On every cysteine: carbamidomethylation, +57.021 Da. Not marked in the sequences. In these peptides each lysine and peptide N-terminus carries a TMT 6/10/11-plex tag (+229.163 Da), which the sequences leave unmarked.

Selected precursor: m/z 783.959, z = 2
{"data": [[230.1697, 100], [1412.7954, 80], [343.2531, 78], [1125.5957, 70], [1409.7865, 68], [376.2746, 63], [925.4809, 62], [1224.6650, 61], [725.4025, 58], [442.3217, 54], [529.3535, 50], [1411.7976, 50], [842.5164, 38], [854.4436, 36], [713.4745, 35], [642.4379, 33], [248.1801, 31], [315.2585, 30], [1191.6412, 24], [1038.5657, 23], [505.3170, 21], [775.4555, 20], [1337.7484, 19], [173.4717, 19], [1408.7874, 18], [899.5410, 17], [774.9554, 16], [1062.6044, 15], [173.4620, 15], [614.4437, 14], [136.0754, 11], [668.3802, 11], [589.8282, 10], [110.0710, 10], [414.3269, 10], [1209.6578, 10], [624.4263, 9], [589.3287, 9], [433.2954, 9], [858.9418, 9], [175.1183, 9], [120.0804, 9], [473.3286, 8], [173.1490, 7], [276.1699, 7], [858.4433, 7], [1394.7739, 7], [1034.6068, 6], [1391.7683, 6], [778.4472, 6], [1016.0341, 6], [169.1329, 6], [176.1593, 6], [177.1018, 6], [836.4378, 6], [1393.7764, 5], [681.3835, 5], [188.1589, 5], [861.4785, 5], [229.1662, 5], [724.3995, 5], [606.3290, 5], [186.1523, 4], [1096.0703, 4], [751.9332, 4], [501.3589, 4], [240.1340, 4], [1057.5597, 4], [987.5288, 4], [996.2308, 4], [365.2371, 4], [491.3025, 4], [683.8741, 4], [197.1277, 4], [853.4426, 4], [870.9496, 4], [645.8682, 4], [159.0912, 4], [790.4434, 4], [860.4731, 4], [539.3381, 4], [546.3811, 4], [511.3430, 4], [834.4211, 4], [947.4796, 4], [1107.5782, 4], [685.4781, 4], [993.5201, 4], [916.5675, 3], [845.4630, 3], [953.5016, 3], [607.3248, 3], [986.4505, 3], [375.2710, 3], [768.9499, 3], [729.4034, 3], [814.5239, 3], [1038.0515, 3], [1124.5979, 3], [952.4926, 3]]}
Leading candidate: LVSLAEGYEK
Chance of being right: 0.99
Alternative assignments: none in contention
Modified residues: only the fixed ones; Molecular formula: C66[13C]8H121N13[15N]2O21; Bonds covered: 9 of 9; Source protein: 26S proteasome regulatory subunit rpn11-like protein (CTHT_0055580, G0SC18); Taxon: Chaetomium thermophilum; Order taken from the database: none
Peak identities:
| m/z | ion |
|---|---|
| 376.2746 | y(1) |
| 505.3170 | y(2) |
| 668.3802 | y(3) |
| 725.4025 | y(4) |
| 854.4436 | y(5) |
| 925.4809 | y(6) |
| 1038.5657 | y(7) |
| 1125.5957 | y(8) |
| 1224.6650 | y(9) |
| 343.2531 | b(1) |
| 442.3217 | b(2) |
| 529.3535 | b(3) |
| 642.4379 | b(4) |
| 713.4745 | b(5) |
| 842.5164 | b(6) |
| 899.5410 | b(7) |
| 1062.6044 | b(8) |
| 1191.6412 | b(9) |
| 836.4378 | y(5)-H2O |
| 1107.5782 | y(8)-H2O |
| 511.3430 | b(3)-H2O |
| 624.4263 | b(4)-H2O |
| 315.2585 | a(1) |
| 414.3269 | a(2) |
| 501.3589 | a(3) |
| 614.4437 | a(4) |
| 685.4781 | a(5) |
| 814.5239 | a(6) |
| 1034.6068 | a(8) |
| 774.9554 | p-H2O++ |
| 136.0754 | immonium Y |
| 230.1697 | cleaved tag |
| 775.4555 | p-H2O++ isotope |

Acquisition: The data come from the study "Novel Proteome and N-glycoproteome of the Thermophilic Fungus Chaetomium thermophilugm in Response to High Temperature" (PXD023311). The sample originates from Thermochaetoides thermophila. Experimental condition: strain: CGMCC 3.17990; material: mycelium; medium: CCM medium; time: 3 days growth; temperature: 30, 50 and 55 °C mixed in one TMT set; fraction: 3. Digestion enzyme: trypsin. Instrument: Q Exactive Plus (fragmentation by HCD).